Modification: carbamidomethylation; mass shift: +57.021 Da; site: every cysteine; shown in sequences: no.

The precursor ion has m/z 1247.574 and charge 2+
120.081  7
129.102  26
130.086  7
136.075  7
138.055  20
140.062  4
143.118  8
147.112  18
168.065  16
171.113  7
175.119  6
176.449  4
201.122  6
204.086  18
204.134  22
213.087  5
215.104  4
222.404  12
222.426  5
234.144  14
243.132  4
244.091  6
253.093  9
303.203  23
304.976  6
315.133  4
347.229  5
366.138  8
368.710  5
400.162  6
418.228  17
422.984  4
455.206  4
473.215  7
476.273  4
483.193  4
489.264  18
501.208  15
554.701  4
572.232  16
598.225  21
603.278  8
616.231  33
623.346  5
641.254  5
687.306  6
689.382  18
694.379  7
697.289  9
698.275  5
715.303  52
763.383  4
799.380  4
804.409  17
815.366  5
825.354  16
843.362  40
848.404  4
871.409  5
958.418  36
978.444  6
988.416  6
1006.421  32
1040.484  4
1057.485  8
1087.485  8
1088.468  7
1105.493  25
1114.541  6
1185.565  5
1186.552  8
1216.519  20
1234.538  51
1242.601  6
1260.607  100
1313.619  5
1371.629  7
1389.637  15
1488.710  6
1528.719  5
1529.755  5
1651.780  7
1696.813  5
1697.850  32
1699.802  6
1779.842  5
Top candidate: ESFHDVQYVEPPFDDSIADVGK
Chance of being right: 0.99
Molecular formula: C112H160N26O39; Calculated monoisotopic mass: 2493.1336 Da; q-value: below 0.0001; Order taken from the database: E1-H4, P11-D14, S16-I17
Marked peaks:
147.112 y1
204.134 y2
303.203 y3
418.228 y4
489.264 y5
689.382 y7
804.409 y8
1260.607 y12
1389.637 y13
1488.710 y14
1651.780 y15
1779.842 y16
501.208 b4
616.231 b5
715.303 b6
843.362 b7
1006.421 b8
1105.493 b9
1234.538 b10
129.102 y1-H2O
130.086 y1-NH3
1242.601 y12-H2O
1371.629 y13-H2O
1057.485 y19-NH3^2
483.193 b4-H2O
598.225 b5-H2O
697.289 b6-H2O
825.354 b7-H2O
988.416 b8-H2O
1087.485 b9-H2O
1088.468 b9-NH3
1216.519 b10-H2O
473.215 a4
687.306 a6
815.366 a7
201.122 int SI
215.104 int DV
253.093 int HD
400.162 int FHD
572.232 int PPFDD
120.081 imm F
136.075 imm Y

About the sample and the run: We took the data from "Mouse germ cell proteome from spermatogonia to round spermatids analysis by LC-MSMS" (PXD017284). Taxonomy: Mus musculus. Recorded for this sample: material: male germ cells; time: round spermatids; fraction: fraction 1. Cleavage enzyme: trypsin. Fragmentation: HCD; instrument: Q Exactive HF.